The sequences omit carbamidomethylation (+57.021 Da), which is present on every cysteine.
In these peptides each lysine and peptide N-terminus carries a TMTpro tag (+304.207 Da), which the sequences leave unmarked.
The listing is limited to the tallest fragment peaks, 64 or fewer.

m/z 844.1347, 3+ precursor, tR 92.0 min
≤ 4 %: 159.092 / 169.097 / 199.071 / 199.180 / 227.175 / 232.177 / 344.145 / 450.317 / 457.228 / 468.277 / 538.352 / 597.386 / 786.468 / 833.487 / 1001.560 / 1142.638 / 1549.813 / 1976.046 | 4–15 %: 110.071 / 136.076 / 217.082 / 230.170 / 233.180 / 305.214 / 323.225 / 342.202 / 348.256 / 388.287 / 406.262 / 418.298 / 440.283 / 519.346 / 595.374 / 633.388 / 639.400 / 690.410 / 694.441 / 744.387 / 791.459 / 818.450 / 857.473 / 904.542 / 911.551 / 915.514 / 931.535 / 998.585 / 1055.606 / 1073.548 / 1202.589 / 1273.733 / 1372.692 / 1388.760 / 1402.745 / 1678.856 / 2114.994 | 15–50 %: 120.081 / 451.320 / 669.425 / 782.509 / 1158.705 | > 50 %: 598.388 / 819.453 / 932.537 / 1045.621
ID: TLNGEILLDDSGSELAFK (prob. 0.99)
PTMs: only the fixed ones | Elemental formula: C100[13C]14H186N22[15N]4O37 | Precursor mass error: -0.0 ppm | Matched intensity: 79% | Source protein: Ryanodine receptor 2 (Ryr2, B0LPN4) | Location: 1169-1186 | Observed mass: 2529.382 Da | Specificity: one end was not made by the enzyme | Residues whose order the peaks leave open: none
Marked peaks: immonium F at 120.081 | int(SE-H2O) at 199.071 | int(IL-CO) at 199.180 | int(SE) at 217.082 | int(IL) at 227.175 | intact tag at 305.214 | int(LLD) at 342.202 | int(LDD) at 344.145 | b1 at 406.262 | y1 at 451.320 | int(LLDD) at 457.228 | b2 at 519.346 | y2 at 598.388 | b3 at 633.388 | y3 at 669.425 | b4 at 690.410 | y4 at 782.509 | a5 at 791.459 | b5 at 819.453 | a6 at 904.542 | y5 at 911.551 | b6-NH3 at 915.514 | b6 at 932.537 | y6 at 998.585 | b7 at 1045.621 | y7 at 1055.606 | y8 at 1142.638 | b8 at 1158.705 | b9 at 1273.733 | y10 at 1372.692 | b10 at 1388.760

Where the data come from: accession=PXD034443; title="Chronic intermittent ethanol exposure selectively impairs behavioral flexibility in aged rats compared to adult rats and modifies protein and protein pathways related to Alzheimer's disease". Sample source (organism): Rattus norvegicus. Sample details: material: hippocampus; time: aged (70 weeks old at start); tmt mix: ethanol gavage and water gavage rats; fraction: 22. Proteolytic enzyme: trypsin. Tandem mass spectra were obtained on Q Exactive HF.